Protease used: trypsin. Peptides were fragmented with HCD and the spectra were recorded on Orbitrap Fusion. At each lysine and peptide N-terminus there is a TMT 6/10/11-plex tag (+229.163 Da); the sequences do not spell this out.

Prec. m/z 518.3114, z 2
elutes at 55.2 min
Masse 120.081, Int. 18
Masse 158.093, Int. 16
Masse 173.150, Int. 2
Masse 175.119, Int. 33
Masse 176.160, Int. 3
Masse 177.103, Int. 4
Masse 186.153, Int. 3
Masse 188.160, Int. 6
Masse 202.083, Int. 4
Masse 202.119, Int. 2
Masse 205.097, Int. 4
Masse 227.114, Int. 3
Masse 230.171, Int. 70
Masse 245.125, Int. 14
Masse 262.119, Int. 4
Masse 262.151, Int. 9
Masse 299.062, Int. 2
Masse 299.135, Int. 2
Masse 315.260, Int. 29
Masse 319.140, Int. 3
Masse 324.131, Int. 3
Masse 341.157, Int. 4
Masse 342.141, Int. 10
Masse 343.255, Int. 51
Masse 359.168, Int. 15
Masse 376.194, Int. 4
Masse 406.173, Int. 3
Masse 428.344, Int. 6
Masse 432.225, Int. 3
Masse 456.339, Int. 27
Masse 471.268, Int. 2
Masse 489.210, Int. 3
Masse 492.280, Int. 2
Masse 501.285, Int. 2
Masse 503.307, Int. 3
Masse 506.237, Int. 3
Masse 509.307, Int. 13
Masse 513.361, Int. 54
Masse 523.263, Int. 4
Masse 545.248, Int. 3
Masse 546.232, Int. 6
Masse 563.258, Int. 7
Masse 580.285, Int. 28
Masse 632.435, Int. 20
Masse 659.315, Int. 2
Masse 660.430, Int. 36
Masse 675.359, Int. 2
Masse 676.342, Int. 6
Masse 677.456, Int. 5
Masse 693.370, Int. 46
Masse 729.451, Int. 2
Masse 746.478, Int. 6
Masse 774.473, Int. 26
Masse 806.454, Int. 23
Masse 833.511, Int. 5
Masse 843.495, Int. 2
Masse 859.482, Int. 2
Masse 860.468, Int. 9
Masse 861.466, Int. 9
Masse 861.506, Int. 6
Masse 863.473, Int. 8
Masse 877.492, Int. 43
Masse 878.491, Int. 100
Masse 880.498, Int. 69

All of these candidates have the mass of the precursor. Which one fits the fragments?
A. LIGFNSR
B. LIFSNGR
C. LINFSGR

A, namely LIGFNSR.

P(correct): 0.99
Fragment matches:
| m/z | ion |
|---|---|
| 175.119 | y1 |
| 262.151 | y2 |
| 376.194 | y3 |
| 523.263 | y4 |
| 580.285 | y5 |
| 693.370 | y6 |
| 343.255 | b1 |
| 456.339 | b2 |
| 513.361 | b3 |
| 660.430 | b4 |
| 774.473 | b5 |
| 861.506 | b6 |
| 158.093 | y1-NH3 |
| 245.125 | y2-NH3 |
| 359.168 | y3-NH3 |
| 506.237 | y4-NH3 |
| 563.258 | y5-NH3 |
| 675.359 | y6-H2O |
| 676.342 | y6-NH3 |
| 843.495 | b6-H2O |
| 315.260 | a1 |
| 428.344 | a2 |
| 632.435 | a4 |
| 746.478 | a5 |
| 833.511 | a6 |
| 509.307 | precursor-H2O++ |
| 177.103 | internal GF-CO |
| 202.083 | internal NS |
| 205.097 | internal GF |
| 262.119 | internal FN |
| 319.140 | internal GFN |
| 406.173 | internal GFNS |
| 432.225 | internal IGFN |
| 120.081 | immonium F |
| 230.171 | whole tag |